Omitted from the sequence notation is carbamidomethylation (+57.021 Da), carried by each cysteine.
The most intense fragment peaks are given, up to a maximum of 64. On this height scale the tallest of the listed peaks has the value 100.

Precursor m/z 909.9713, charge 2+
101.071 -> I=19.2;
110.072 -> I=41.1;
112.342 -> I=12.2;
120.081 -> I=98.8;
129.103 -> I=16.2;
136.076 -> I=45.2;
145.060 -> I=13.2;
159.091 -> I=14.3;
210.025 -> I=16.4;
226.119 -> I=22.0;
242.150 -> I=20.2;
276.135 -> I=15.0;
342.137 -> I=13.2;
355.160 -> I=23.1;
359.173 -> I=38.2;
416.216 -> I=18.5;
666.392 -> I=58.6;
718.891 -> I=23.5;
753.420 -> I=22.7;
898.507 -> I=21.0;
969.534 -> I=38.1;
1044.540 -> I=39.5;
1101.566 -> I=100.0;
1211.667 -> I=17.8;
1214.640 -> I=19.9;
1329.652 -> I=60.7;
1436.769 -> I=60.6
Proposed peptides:
1. AGFTIDLGSGFSPPTPVR, 90%
Calculated monoisotopic mass: 1817.9312 Da
Precursor error: -1.7 ppm
Protein match: Armadillo repeat-containing X-linked protein 2 (ARMCX2, Q7L311)
Species: Homo sapiens
Residues whose order the peaks leave open: A1-F3, T4-D6, S9-F11, P13-R18
Assignments:
666.392  y6
753.420  y7 +S
1044.540  y10 +SGF
1101.566  y11 +G
1214.640  y12 +L
276.135  b3 +AGF
359.173  b4-H2O
1329.652  b14-H2O
101.071  a2
145.060  internal GS
120.081  imm(F)

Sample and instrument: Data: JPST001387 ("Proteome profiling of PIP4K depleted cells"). The sample under study is from Homo sapiens. U2OS cells depleted of PIP4K2A, PIP4K2B or both; proteome digestion and LC-MS/MS on a Q Exactive. Recorded for this sample: strain: U2OS; material: cells. The digesting enzyme was trypsin. Acquisition was done on Q Exactive.